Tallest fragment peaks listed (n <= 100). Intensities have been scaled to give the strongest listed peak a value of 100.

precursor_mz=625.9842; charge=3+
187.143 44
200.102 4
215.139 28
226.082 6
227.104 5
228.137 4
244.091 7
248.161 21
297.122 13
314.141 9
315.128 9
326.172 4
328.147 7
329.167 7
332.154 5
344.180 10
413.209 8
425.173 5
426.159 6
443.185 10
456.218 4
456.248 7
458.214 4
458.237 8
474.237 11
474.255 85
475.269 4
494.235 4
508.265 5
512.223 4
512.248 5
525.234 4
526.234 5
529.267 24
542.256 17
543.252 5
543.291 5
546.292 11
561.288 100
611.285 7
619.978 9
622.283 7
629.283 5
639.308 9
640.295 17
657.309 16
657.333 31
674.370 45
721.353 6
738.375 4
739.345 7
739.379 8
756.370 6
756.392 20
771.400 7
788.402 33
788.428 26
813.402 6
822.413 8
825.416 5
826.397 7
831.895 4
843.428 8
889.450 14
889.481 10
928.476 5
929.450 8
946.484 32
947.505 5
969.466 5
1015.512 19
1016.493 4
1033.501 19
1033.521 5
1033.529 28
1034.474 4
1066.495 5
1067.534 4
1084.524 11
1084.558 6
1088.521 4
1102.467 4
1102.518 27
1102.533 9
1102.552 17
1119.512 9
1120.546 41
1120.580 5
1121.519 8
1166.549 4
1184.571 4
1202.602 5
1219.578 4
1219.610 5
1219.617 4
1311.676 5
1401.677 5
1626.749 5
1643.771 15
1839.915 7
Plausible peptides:
* TIENAQVSSGTNLSPETK: high, 99%
Elemental formula: C77H130N22O32
Error: +4.6 ppm
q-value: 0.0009
From protein: Secreted protein (YA0595_03180, A0AAW4DU31)
Protein positions: 33-50
Order taken from the database: T1-I2, N4-A5, P15-E16, T17-K18
Fragment annotation: 561.288: y5 | 474.255: y4 | 674.370: y6 | 187.143: a2 | 1120.546: y11 | 946.484: y9 | 657.333: y6-NH3 | 215.139: b2 | 788.428: y7 | 529.267: b5 | 248.161: y2 | 756.392: b7 | 1015.512: y10-H2O | 640.295: b6-NH3 | 657.309: b6 | 1643.771: y16-H2O | 889.450: y8 | 443.185: int ENAQ | 344.180: b3 | 639.308: b6-H2O | 1102.533: y11-H2O | 619.978: p-H2O+++ | 315.128: int ENA | 843.428: b8 | 822.413: y16-H2O++ | 929.450: y9-NH3 | 826.397: b8-NH3 | 456.248: y4-H2O | 244.091: int EN | 771.400: y7-NH3 | 226.082: int EN-H2O | 1033.521: y10 | 928.476: y9-H2O | 227.104: int PE | 969.466: b10-H2O | 1202.602: y12-NH3 | 825.416: b8-H2O | 1401.677: y14-NH3 | 508.265: y10-H2O++ | 1016.493: y10-NH3 | 1219.617: y12 | 326.172: b3-H2O | 200.102: int AQ | 738.375: b7-H2O | 1184.571: b12-H2O | 1088.521: b11 | 228.137: int QV

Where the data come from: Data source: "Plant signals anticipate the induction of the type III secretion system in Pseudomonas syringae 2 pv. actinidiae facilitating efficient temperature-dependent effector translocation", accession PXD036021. Sample source (organism): Pseudomonas syringae. Secretome of Pseudomonas syringae pv. actinidiae biovar 3 was compared after 24 h in hrp-inducing minimal medium with or without kiwifruit or tomato leaf extract. The study asks how plant signals and temperature affect type III secretion and protein secretion. Culture supernatants concentrated (3 kDa), acetone precipitated, solubilized in urea/thiourea/CHAPS, trypsin digested; micro-LC C18, TripleTOF 5600+, DDA and DIA (SWATH) label-free. The proteins had been digested by trypsin. Spectrometer: TripleTOF 5600.